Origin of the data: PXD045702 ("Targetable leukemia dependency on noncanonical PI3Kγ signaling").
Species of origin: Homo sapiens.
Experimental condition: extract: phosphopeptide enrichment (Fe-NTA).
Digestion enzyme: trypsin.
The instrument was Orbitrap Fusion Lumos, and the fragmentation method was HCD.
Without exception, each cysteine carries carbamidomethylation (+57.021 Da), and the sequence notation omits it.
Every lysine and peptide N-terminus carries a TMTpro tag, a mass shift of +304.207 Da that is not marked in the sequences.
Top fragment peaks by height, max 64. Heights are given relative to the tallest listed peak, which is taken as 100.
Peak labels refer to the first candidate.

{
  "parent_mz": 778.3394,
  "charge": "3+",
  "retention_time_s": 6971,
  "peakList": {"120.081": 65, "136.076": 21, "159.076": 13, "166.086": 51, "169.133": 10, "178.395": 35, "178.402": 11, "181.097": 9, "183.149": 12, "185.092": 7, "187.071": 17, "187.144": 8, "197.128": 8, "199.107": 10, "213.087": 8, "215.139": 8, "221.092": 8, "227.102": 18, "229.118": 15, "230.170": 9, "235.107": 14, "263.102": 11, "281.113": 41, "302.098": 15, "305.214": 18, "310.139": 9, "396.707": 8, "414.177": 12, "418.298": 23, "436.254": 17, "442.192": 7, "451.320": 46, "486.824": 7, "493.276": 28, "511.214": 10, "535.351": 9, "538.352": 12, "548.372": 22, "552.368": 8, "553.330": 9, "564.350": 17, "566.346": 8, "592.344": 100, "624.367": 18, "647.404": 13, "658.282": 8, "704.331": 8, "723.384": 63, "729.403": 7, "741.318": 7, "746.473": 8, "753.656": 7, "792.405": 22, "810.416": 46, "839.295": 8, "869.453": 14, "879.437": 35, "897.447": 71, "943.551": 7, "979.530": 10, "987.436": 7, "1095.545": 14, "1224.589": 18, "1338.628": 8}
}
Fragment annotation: y1 at 166.09, y2 at 281.11, b1 at 436.25, b2 at 493.28, b3 at 592.34, b4 at 723.38, b5 at 810.42, b6 at 897.45, b8 at 1095.55, b9 at 1224.59, b10 at 1338.63, y2-H2O at 263.10, b5-H2O at 792.41, b6-H2O at 879.44, a3 at 564.35, a6 at 869.45, internal DA-CO at 159.08, internal PT-H2O at 181.10, internal SP at 185.09, internal DA at 187.07, internal TL-CO at 187.14, internal TL-H2O at 197.13, internal PT at 199.11, internal TL at 215.14, internal LD at 229.12, internal DAD at 302.10, internal PTEN at 442.19, imm F at 120.08, cleaved tag at 305.21
Matches:
1. MGVMSSPTENS(ph)FTLDADF | strong
2. MGVMSSPTENSFT(ph)LDADF | very weak
PTMs: phosphorylation on S11 | Molecular formula: C91[13C]7H151N20[15N]2O37PS2 | Theoretical neutral mass: 2331.9965 Da | Share of listed intensity explained: 63% | Backbone bonds with an ion: 11 of 17 | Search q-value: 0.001 | Organism: Homo sapiens | Neutral mass: 2331.996 Da | Residues whose order the peaks leave open: P7-T8, S11-A16